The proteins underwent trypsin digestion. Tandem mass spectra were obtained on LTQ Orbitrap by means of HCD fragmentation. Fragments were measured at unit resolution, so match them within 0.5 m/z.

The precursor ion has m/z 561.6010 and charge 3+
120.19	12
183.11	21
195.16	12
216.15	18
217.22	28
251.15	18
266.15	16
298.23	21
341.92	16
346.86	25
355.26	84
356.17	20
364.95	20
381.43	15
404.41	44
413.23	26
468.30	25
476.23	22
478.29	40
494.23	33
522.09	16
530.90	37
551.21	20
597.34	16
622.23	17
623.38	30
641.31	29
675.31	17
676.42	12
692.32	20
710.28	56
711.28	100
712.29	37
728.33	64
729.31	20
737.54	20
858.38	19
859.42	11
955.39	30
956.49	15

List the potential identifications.
EVHQFSPFNEIHGAA [99%]

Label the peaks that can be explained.
120.19 imm(F) | 355.26 y_4 | 364.95 b_6^2 | 404.41 b_7-H2O^2 | 413.23 b_7^2 | 468.30 y_5 | 476.23 b_4-H2O | 478.29 y_9^2 | 494.23 b_4 | 522.09 y_10^2 | 597.34 y_6 | 623.38 b_5-H2O | 641.31 b_5 | 710.28 b_6-H2O | 711.28 y_7 | 712.29 y_7 M+1 | 728.33 b_6 | 729.31 b_6 M+1 | 858.38 y_8 | 859.42 y_8 M+1 | 955.39 y_9 | 956.49 y_9 M+1

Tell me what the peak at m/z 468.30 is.
m/z 468.30 is labelled y_5, which refers to the last 5 residues (IHGAA), charge 1+.

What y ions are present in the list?
y4, y5, y6, y7, y8, y9 and y10.

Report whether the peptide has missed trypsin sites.
It has none.